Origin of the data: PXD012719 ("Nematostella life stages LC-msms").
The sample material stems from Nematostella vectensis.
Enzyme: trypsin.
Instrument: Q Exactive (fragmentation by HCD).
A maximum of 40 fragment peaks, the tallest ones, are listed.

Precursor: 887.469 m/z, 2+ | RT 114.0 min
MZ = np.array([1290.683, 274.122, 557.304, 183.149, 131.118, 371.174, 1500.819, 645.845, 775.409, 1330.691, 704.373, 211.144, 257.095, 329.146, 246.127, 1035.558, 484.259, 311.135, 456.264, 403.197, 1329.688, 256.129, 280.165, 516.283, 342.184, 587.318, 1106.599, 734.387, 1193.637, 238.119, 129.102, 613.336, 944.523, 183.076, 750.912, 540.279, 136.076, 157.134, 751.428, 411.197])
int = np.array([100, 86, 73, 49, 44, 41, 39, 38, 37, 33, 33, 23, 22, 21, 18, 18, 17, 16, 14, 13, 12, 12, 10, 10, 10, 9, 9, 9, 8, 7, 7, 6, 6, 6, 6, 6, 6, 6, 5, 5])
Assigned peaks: y5 at 557.304 | y6 at 704.373 | y7 at 775.409 | y9 at 1035.558 | y10 at 1106.599 | y11 at 1193.637 | y12 at 1290.683 | y12^2 at 645.845 | y14 at 1500.819 | y14^2 at 750.912 | b2 at 274.122 | b3 at 371.174 | b4 at 484.259 | y1-18 at 129.102 | y5-17 at 540.279 | a2 at 246.127 | a4 at 456.264 | internal PL-28 at 183.149 | internal PL at 211.144 | internal PSA-18 at 238.119 | internal PSA at 256.129 | internal PSAF at 403.197 | internal PNQA at 411.197 | internal PSAFI at 516.283 | internal PSAFIA at 587.318 | internal PLPSAF at 613.336
First choice: LC[Carbamidomethyl]PLPSAFIAFPNQAK - confident, 99%
Modified residues: carbamidomethylation on C2
Calculated monoisotopic mass: 1772.9284 Da
Share of listed intensity explained: 77%
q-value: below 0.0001
Order not fixed by the main ion series: L1-C2, F8-I9, P12-K16